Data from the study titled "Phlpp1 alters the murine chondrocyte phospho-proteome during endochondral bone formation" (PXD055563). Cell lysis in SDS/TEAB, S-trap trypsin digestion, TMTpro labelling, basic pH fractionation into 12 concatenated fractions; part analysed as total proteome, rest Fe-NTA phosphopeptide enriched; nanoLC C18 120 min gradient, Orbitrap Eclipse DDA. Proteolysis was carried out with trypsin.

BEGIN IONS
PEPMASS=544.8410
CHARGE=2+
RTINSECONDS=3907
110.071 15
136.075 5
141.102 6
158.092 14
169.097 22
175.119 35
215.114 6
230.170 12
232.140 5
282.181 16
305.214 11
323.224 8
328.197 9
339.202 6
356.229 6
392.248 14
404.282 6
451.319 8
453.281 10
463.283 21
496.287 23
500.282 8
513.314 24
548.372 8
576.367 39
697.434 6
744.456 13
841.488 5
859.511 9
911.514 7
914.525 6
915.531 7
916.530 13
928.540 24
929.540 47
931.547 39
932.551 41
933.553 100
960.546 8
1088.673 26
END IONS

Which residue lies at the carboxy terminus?
Arginine [R].

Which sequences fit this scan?
[TMTpro]-SALPALGR - near certain, 99%

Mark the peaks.
y1 175.119, y2 232.140, y5 513.314, y7 697.434, b1 392.248, b2 463.283, b3 576.367, b5 744.456, y1-NH3 158.092, y2-NH3 215.114, y3-NH3 328.197, y5-NH3 496.287, a3 548.372, precursor 1088.673, internal-ALP 282.181, internal-PALG 339.202, tag ion 305.214

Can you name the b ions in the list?
b1, b2, b3 and b5.